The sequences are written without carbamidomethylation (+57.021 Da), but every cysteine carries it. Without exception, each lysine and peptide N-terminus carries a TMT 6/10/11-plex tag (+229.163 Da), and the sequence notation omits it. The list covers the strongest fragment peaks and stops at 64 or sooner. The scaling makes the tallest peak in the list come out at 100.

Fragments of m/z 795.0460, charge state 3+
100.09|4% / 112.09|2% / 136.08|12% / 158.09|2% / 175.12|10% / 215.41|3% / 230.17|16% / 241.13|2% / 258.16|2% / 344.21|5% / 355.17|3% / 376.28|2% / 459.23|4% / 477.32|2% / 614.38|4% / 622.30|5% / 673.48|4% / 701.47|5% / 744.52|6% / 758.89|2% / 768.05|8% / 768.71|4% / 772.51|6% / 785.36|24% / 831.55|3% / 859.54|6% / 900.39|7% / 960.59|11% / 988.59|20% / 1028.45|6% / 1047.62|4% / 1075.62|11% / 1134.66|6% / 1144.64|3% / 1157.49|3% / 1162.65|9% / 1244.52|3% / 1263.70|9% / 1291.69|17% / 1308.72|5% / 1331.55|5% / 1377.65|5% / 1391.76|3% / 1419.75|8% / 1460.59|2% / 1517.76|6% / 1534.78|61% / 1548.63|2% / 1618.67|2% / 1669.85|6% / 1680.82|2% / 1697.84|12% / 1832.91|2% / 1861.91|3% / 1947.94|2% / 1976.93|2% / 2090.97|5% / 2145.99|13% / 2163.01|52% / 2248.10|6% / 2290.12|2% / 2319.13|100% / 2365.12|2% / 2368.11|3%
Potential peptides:
- NKASESSEQDYYSNM[Oxidation]R [very high]
Formula: C93[13C]8H157N25[15N]2O37S | Monoisotopic mass: 2382.1163 Da | Mass error: -0.1 ppm | Intensity explained: 59% | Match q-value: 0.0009 | Taxon: Homo sapiens | Residues whose order the peaks leave open: Y12-S13, N14-M15
Interpreted peaks:
112.09 imm(R-NH3)
136.08 imm(Y)
158.09 y1-NH3
175.12 y1
230.17 whole tag
258.16 y2-CH4SO
344.21 b1
459.23 y4-CH4SO
622.30 y5-CH4SO
673.48 a2
701.47 b2
744.52 a3
758.89 b10-H2O^2
772.51 b3
785.36 y6-CH4SO
831.55 a4
859.54 b4
900.39 y7-CH4SO
960.59 a5
988.59 b5
1028.45 y8-CH4SO
1047.62 a6
1075.62 b6
1134.66 a7
1144.64 b7-H2O
1157.49 y9-CH4SO
1162.65 b7
1244.52 y10-CH4SO
1263.70 a8
1291.69 b8
1331.55 y11-CH4SO
1391.76 a9
1419.75 b9
1460.59 y12-CH4SO
1517.76 b10-NH3
1534.78 b10
1618.67 y14-CH4SO
1669.85 a11
1680.82 b11-NH3
1697.84 b11
1947.94 b13

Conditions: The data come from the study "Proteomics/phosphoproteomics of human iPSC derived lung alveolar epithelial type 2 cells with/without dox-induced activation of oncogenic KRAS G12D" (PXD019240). Material from Homo sapiens was analysed. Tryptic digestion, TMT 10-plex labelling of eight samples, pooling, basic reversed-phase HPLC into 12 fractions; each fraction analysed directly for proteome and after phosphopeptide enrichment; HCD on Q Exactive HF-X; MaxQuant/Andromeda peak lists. Recorded for this sample: strain: iPSC line with NKX2-1 GFP and SFTPC tdTomato reporters; material: iPSC-derived alveolar epithelial type 2 cells; genotype: doxycycline-inducible KRAS G12D in AAVS1; extract: whole proteome; tmt mix: doxycycline vs vehicle. The peptides result from digestion with trypsin. Measured on Q Exactive HF-X. Multiply charged fragments may be listed at their singly charged m/z, since the data were charge-deconvoluted.